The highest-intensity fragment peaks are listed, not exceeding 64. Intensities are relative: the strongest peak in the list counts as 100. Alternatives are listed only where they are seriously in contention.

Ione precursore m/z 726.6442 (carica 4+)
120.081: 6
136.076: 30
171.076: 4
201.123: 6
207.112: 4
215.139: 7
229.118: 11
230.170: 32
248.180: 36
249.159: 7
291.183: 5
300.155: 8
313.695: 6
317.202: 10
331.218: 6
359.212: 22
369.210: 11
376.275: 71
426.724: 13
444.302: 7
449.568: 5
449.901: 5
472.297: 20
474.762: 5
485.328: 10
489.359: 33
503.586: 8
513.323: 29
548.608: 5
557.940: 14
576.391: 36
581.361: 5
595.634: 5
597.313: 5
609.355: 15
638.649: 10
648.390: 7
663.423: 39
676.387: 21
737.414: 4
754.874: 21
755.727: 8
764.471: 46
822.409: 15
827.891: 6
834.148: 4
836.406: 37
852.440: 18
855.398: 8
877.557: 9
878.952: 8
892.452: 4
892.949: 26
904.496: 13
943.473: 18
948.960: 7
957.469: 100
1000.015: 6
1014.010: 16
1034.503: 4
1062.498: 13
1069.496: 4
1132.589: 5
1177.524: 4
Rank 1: (+229.16)-EIHQDWANREYIEIITSSIK(+229.16) (99%)
Chemical formula: C125[13C]8H209N31[15N]2O39
Calculated monoisotopic mass: 2902.5595 Da
Mass error: -4.0 ppm
Share of listed intensity explained: 69%
Backbone bonds with an ion: 15 of 19
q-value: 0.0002
Protein match: Protein BRICK1 (BRK1, Q8WUW1)
Protein's organism: Homo sapiens
Measured neutral mass: 2902.548 Da
Stretches of unproven order: W6-E10
Peak identities: 376.275 (y1) | 489.359 (y2) | 576.391 (y3) | 663.423 (y4) | 764.471 (y5) | 877.557 (y6) | 359.212 (b1) | 472.297 (b2) | 609.355 (b3) | 737.414 (b4) | 369.210 (b4++) | 852.440 (b5) | 426.724 (b5++) | 754.874 (b10++) | 503.586 (b10+++) | 836.406 (b11++) | 557.940 (b11+++) | 892.949 (b12++) | 595.634 (b12+++) | 957.469 (b13++) | 638.649 (b13+++) | 1014.010 (b14++) | 827.891 (b11-NH3++) | 948.960 (b13-NH3++) | 331.218 (a1) | 444.302 (a2) | 581.361 (a3) | 201.123 (SI internal) | 215.139 (IT internal) | 136.076 (Y immonium) | 230.170 (whole tag)

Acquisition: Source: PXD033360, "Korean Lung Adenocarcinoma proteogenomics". Origin (species): Homo sapiens. Sample conditions: material: lung tissue; clinical group: never-smoker lung adenocarcinoma without EGFR or ALK alteration; extract: tryptic peptides, high-pH reversed-phase fraction, global proteome; fraction: 21. Digestion was done with trypsin. Instrument = Q Exactive; fragmentation = HCD.